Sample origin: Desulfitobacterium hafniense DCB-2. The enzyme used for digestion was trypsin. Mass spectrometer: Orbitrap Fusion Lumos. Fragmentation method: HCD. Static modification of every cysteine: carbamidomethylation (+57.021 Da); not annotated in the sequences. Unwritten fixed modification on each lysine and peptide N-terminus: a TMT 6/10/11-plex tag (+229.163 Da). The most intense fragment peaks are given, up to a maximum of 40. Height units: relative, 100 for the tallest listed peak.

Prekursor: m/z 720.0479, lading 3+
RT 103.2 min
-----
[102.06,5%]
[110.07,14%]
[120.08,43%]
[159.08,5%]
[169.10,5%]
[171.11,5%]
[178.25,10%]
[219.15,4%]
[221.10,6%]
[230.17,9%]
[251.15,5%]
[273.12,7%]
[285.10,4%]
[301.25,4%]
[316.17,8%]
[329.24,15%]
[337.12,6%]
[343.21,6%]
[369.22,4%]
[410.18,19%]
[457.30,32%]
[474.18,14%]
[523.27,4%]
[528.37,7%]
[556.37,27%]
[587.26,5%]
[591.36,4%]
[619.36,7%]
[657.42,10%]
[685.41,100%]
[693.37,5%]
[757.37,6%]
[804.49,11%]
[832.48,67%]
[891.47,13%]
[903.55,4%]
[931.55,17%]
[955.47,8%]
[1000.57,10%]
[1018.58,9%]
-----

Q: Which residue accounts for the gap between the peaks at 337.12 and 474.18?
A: The gap is 137.06, which matches histidine (H), residue mass 137.06.

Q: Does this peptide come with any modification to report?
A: Yes, namely oxidation on M16.

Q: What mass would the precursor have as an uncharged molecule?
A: 2157.122 Da, the result of (m/z minus 1.00728) times 3.

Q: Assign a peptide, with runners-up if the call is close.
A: VQVEFVSANPTGLLHM(+15.99)GN
Probability correct: 98%

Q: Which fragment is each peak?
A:
m/z 102.06: imm. E
m/z 110.07: imm. H
m/z 120.08: imm. F
m/z 159.08: internal SA
m/z 171.11: internal GL
m/z 230.17: cleaved tag
m/z 251.15: internal LH
m/z 273.12: y3-CH4SO+
m/z 285.10: internal HM(+15.99)
m/z 301.25: a1+
m/z 329.24: b1+
m/z 337.12: y3+
m/z 369.22: internal PTGL
m/z 410.18: y4-CH4SO+
m/z 457.30: b2+
m/z 474.18: y4+
m/z 523.27: y5-CH4SO+
m/z 528.37: a3+
m/z 556.37: b3+
m/z 587.26: y5+
m/z 619.36: internal PTGLLH
m/z 657.42: a4+
m/z 685.41: b4+
m/z 693.37: y7-CH4SO+
m/z 757.37: y7+
m/z 804.49: a5+
m/z 832.48: b5+
m/z 891.47: y9-CH4SO+
m/z 903.55: a6+
m/z 931.55: b6+
m/z 955.47: y9+
m/z 1000.57: b7-H2O+
m/z 1018.58: b7+

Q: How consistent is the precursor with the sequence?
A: The error is +5.9 ppm relative to the theoretical m/z of 720.0437.

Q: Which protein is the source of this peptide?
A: Arginine--tRNA ligase (argS, B8FZ89), residues 128 to 145.

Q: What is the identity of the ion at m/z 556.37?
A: For m/z 556.37, the assignment is b3+: the first 3 residues (VQV), charge 1+.

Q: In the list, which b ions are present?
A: b1, b2, b3, b4, b5, b6 and b7.